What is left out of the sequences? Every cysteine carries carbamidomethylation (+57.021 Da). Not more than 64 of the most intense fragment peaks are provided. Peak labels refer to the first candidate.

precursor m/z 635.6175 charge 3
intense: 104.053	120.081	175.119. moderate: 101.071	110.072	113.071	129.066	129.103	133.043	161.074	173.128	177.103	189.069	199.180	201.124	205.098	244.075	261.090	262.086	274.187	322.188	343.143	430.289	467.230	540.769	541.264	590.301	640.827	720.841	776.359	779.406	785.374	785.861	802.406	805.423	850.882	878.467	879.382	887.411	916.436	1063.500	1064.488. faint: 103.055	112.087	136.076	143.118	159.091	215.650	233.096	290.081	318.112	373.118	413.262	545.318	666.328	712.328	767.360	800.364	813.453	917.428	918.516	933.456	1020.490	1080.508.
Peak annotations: y1 = 175.119 | y3 = 430.289 | y3^2 = 215.650 | y4 = 545.318 | y7 = 802.406 | y8 = 933.456 | y8^2 = 467.230 | y9 = 1080.508 | y9^2 = 540.769 | y10^2 = 590.301 | y11^2 = 640.827 | y12^2 = 720.841 | y13^2 = 785.374 | y14^2 = 850.882 | y15^2 = 879.382 | b2 = 205.098 | y3-NH3 = 413.262 | y8-NH3 = 916.436 | y9-NH3 = 1063.500 | y12-NH3^2 = 712.328 | y13-H2O^2 = 776.359 | a2 = 177.103 | int GA-CO = 101.071 | int GA = 129.066 | int GM-CO = 161.074 | int TV-CO = 173.128 | int GM = 189.069 | int TV = 201.124 | int ME-CO = 233.096 | int CT-H2O = 244.075 | int ME = 261.090 | int CT = 262.086 | int EC = 290.081 | int GME = 318.112 | imm. M = 104.053 | imm. R-NH3 = 112.087 | imm. F = 120.081 | imm. C(cam) = 133.043
First choice: FGMECTVFMGAEDVRR, probability 0.99
Formula: C80H125N23O25S3
Calculated mass: 1903.8379 Da
Precursor mass error: -3.8 ppm
Matched intensity: 71%
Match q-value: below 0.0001
Protein: Tryptophan synthase (trp-3, P13228)
Position in protein: 431-446
Protein's organism: Neurospora crassa
Measured neutral mass: 1903.831 Da

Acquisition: Sample source (organism): Neurospora crassa. Recorded for this sample: strain: FGSC 2489; genotype: wild type; medium: Vogel's salts, pre-grown on 2% sucrose; treatment: D-galacturonic acid + L-rhamnose; dose: 1 mM each; time: 2 minute. The proteins were cleaved with trypsin. The instrument was Q Exactive.